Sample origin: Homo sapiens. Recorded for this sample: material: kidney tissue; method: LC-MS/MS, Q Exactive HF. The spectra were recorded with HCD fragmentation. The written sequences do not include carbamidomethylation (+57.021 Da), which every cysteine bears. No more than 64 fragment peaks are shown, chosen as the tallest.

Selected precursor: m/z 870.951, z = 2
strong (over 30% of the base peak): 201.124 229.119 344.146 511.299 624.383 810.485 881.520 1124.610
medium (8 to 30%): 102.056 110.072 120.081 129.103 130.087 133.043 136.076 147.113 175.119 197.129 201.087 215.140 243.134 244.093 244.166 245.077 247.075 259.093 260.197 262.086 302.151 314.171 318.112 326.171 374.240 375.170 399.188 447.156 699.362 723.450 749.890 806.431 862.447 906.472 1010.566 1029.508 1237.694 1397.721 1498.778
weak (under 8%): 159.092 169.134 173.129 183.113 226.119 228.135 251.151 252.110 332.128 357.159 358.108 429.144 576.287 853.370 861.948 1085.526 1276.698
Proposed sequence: ELTCLNEASVLHNLK, very strong
Formula: C74H125N21O25S; Monoisotopic mass: 1739.8876 Da; Share of listed intensity explained: 53%; Precursor neutral mass: 1739.887 Da
Assigned peaks: {"1124.610": "y10", "511.299": "y4", "624.383": "y5", "881.520": "y8", "810.485": "y7", "147.113": "y1", "129.103": "y1-H2O", "749.890": "y13 2+", "374.240": "y3", "1010.566": "y9", "1397.721": "y12", "1237.694": "y11", "215.140": "a2", "1498.778": "y13", "102.056": "a1", "201.087": "int EA", "130.087": "y1-NH3", "262.086": "int TC", "133.043": "imm(C(cam))", "110.072": "imm(H)", "862.447": "p-NH3 2+", "699.362": "y12 2+", "260.197": "y2", "806.431": "y14 2+", "326.171": "b3-H2O", "244.093": "int NE", "723.450": "y6", "243.134": "b2", "375.170": "int LTC", "861.948": "p-H2O 2+", "251.151": "int LH", "357.159": "int LTC-H2O", "252.110": "int HN", "228.135": "int LN"}